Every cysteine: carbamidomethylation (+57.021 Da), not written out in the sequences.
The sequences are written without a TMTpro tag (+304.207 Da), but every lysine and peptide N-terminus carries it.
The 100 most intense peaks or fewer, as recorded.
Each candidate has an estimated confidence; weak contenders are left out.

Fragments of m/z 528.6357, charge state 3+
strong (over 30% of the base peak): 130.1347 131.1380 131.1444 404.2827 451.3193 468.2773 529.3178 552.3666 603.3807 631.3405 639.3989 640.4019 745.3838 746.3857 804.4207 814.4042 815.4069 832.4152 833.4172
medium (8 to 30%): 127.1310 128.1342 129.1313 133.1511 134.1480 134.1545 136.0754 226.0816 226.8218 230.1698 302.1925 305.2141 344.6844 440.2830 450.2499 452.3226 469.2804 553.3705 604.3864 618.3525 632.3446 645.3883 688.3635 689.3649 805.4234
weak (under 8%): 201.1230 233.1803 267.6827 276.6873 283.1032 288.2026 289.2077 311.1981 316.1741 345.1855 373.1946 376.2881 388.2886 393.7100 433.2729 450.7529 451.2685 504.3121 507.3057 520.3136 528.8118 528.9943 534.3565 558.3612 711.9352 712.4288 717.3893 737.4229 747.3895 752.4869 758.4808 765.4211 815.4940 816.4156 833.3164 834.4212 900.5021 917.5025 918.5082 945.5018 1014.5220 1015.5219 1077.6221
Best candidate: YYGGSISTK
Confidence: 0.99
Modifications: only the fixed ones
Formula: C60[13C]14H116N12[15N]4O21
Monoisotopic mass: 1582.8852 Da
Mass error: +0.0 ppm
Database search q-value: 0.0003
Protein match: Type IV pilus biogenesis protein PilB (pilB, Q6MMW4)
Organism: Bdellovibrio bacteriovorus
Residues the ladder does not order: none
Fragment annotation: tag reporter (127.1310) | tag reporter (128.1342) | tag reporter (129.1313) | tag reporter (130.1347) | tag reporter (131.1380) | tag reporter (131.1444) | tag reporter (133.1511) | tag reporter (134.1480) | tag reporter (134.1545) | immonium Y (136.0754) | internal SI (201.1230) | y2-H2O++ (267.6827) | y2++ (276.6873) | tag ion (305.2141) | y3-H2O++ (311.1981) | a1 (440.2830) | y1 (451.3193) | y1 isotope (452.3226) | b1 (468.2773) | b1 isotope (469.2804) | y2-H2O (534.3565) | y2 (552.3666) | y2 isotope (553.3705) | b2 (631.3405) | b2 isotope (632.3446) | y3 (639.3989) | y3 isotope (640.4019) | b3 (688.3635) | b3 isotope (689.3649) | a4 (717.3893) | b4 (745.3838) | b4 isotope (746.3857) | b4 2nd isotope (747.3895) | y4 (752.4869) | a5 (804.4207) | a5 isotope (805.4234) | b5-H2O (814.4042) | b5-H2O isotope (815.4069) | b5-H2O 2nd isotope (816.4156) | b5 (832.4152) | b5 isotope (833.4172) | b5 2nd isotope (834.4212) | a6 (917.5025) | a6 isotope (918.5082) | b6 (945.5018) | b7-H2O (1014.5220) | b7-H2O isotope (1015.5219)

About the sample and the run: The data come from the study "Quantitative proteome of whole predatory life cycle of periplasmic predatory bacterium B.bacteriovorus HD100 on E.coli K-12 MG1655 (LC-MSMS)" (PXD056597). Sampled organism(s): Bdellovibrio bacteriovorus HD100. Proteins were digested with trypsin. The instrument was Orbitrap Fusion Lumos.